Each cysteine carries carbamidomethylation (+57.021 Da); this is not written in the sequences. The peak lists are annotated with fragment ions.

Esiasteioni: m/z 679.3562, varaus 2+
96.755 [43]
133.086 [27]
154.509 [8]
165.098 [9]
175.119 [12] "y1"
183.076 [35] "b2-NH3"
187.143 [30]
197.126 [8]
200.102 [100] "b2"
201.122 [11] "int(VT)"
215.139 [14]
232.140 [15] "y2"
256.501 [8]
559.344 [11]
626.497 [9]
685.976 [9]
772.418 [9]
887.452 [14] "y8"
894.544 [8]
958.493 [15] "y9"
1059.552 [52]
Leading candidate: AQVTADAILQDGR - near certain
Modified residues: none | Molecular formula: C56H96N18O21 | Calculated mass: 1356.6997 Da | Explained intensity: 45% | Bonds covered: 5 of 12 | Protein match: SCP domain-containing protein (TRIADDRAFT_17540, B3SDH8) | Residues: 32-44 | Neutral mass: 1356.698 Da | Residues whose order the peaks leave open: A1-Q2, V3-T4, D6-D11

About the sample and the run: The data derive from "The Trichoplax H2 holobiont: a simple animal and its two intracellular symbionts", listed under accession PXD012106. The sample analysed here came from Trichoplax sp. H2. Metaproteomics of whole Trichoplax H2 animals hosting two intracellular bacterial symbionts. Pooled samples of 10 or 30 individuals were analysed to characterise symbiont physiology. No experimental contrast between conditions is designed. The sample: material: whole animals. The digest was prepared with trypsin. Fragmentation was carried out by HCD, with Q Exactive as the instrument.